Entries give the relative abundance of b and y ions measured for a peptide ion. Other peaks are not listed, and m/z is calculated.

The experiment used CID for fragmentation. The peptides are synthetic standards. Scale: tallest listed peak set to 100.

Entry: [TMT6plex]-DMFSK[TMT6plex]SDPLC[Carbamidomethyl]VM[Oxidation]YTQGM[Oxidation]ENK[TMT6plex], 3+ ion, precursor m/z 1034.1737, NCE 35
345.1971 / 3 [b1]
376.2757 / 4 [y1]
476.2376 / 2 [b2]
490.3187 / 4 [y2]
526.7658 / 1 [y7++]
534.3016 / 2 [b5++]
619.3613 / 3 [y3]
623.3060 / 1 [b3]
635.3311 / 100 [b7++]
681.8152 / 1 [y9++]
710.3381 / 1 [b4]
731.3494 / 1 [y10++]
740.3995 / 6 [b9++]
766.3967 / 1 [y4]
811.3647 / 2 [y11++]
820.4149 / 6 [b10++]
823.4181 / 9 [y5]
869.9490 / 10 [b11++]
916.4331 / 4 [y13++]
943.4667 / 13 [b12++]
951.4767 / 4 [y6]
973.9466 / 2 [y14++]
1017.4626 / 2 [y15++]
1052.5244 / 6 [y7]
1067.5959 / 3 [b5]
1075.5222 / 4 [b14++]
1139.5515 / 7 [b15++]
1168.0623 / 2 [b16++]
1215.5876 / 5 [y8]
1239.6075 / 1 [y17++]
1241.5800 / 3 [b17++]
1269.6549 / 9 [b7]
1306.1013 / 2 [b18++]
1362.6230 / 3 [y9]
1378.6620 / 2 [y19++]
1461.6915 / 1 [y10]
1479.7917 / 2 [b9]
1738.8909 / 1 [b11]
1831.8590 / 8 [y13]

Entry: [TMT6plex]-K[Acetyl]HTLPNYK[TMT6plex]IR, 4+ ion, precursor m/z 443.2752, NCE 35
175.1190 / 2 [y1]
269.1710 / 5 [b2++]
319.6948 / 10 [b3++]
340.5448 / 11 [y6+++]
376.2368 / 7 [b4++]
400.2757 / 2 [b1]
404.7657 / 5 [y4++]
461.7872 / 1 [y5++]
510.3136 / 100 [y6++]
532.6606 / 4 [b9+++]
537.3347 / 3 [b2]
566.8557 / 4 [y7++]
617.3795 / 8 [y8++]
751.4664 / 1 [b4]

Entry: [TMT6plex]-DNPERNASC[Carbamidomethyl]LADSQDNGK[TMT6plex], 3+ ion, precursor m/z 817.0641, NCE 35
345.1971 / 9 [b1]
376.2757 / 2 [y1]
421.2219 / 1 [b5++]
433.2972 / 5 [y2]
459.2401 / 4 [b2]
478.2434 / 1 [b6++]
513.7619 / 1 [b7++]
547.3401 / 22 [y3]
557.2780 / 2 [b8++]
637.2933 / 5 [b9++]
662.3671 / 10 [y4]
685.3354 / 6 [b4]
693.8353 / 9 [b10++]
729.3539 / 14 [b11++]
786.8673 / 100 [b12++]
790.4257 / 4 [y5]
830.3834 / 3 [b13++]
877.4577 / 39 [y6]
882.9285 / 7 [y14++]
894.4127 / 8 [b14++]
951.9261 / 32 [b15++]
992.4846 / 8 [y7]
995.9761 / 8 [y16++]
1008.9476 / 2 [b16++]
1026.5166 / 2 [b7]
1037.4583 / 2 [b17++]
1052.9976 / 18 [y17++]
1063.5217 / 5 [y8]
1113.5486 / 2 [b8]
1176.6058 / 1 [y9]
1457.7004 / 1 [b11]
1572.7274 / 2 [b12]

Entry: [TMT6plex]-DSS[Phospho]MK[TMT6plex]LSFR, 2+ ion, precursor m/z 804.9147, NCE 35
322.1874 / 11 [y2]
345.1971 / 92 [b1]
409.2194 / 25 [y3]
432.2292 / 29 [b2]
440.2843 / 3 [y5++]
505.8046 / 9 [y6++]
522.3035 / 60 [y4]
544.2666 / 38 [b5++]
589.3037 / 7 [y7++]
599.2275 / 18 [b3]
600.8087 / 2 [b6++]
632.8198 / 90 [y8++]
644.3246 / 7 [b7++]
717.8588 / 26 [b8++]
730.2680 / 28 [b4]
879.5613 / 40 [y5]
1010.6019 / 100 [y6]
1087.5259 / 34 [b5]
1177.6002 / 8 [y7]
1200.6100 / 30 [b6]
1264.6322 / 73 [y8]
1434.7104 / 27 [b8]

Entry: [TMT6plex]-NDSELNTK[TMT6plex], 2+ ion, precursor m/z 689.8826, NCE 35
344.2131 / 15 [b1]
376.2757 / 34 [y1]
459.2401 / 100 [b2]
460.7661 / 6 [y6++]
477.3234 / 30 [y2]
518.2796 / 9 [y7++]
546.2721 / 19 [b3]
591.3663 / 36 [y3]
675.3147 / 53 [b4]
704.4504 / 19 [y4]
788.3987 / 19 [b5]
833.4930 / 13 [y5]
902.4417 / 28 [b6]
920.5250 / 72 [y6]
1003.4894 / 17 [b7]
1035.5520 / 13 [y7]